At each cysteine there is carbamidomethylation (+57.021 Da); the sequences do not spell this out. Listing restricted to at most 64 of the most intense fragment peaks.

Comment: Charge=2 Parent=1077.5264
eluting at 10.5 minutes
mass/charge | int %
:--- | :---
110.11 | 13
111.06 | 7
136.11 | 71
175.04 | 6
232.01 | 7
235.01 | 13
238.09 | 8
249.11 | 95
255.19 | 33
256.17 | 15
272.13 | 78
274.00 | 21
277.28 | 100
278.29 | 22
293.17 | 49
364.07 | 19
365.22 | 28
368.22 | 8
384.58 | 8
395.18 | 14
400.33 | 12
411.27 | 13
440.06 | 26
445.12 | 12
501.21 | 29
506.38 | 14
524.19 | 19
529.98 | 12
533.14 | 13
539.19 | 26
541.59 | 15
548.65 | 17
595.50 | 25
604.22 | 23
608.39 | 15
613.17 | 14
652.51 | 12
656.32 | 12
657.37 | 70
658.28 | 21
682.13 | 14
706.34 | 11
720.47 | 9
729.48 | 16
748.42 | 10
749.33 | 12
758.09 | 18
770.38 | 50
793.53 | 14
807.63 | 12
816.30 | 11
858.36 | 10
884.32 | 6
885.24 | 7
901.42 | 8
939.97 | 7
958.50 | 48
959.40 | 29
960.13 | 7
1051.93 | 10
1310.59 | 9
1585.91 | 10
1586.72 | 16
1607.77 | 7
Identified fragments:
175.04: y1 +R
272.13: y2 +P
400.33: y3 +Q
501.21: y4 +T
657.37: y6 +GV
770.38: y7 +I
901.42: y8 +M
958.50: y9 +G
1310.59: y12 +SQH
656.32: y12++
729.48: y13++ +F
758.09: y14++ +G
793.53: y15++ +A
858.36: y16++ +E
277.28: b2 +YL
440.06: b3 +Y
255.19: y2-NH3
884.32: y8-NH3
720.47: y13-H2O++
249.11: a2
816.30: a7
110.11: immonium H
658.28: y6 M+1
959.40: y9 M+1
Sequence: YLYEAGFSQHGMIGVTQPR
Reliability: very high
PTMs: none; Formula: C97H144N26O28S; Calculated mass: 2153.0364 Da; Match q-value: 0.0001

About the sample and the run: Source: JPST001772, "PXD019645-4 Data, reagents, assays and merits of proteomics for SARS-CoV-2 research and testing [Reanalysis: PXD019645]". Proteolytic enzyme: trypsin. These spectra were measured on Orbitrap Fusion Lumos. Low-resolution MS/MS; allow 0.5 m/z on fragment masses.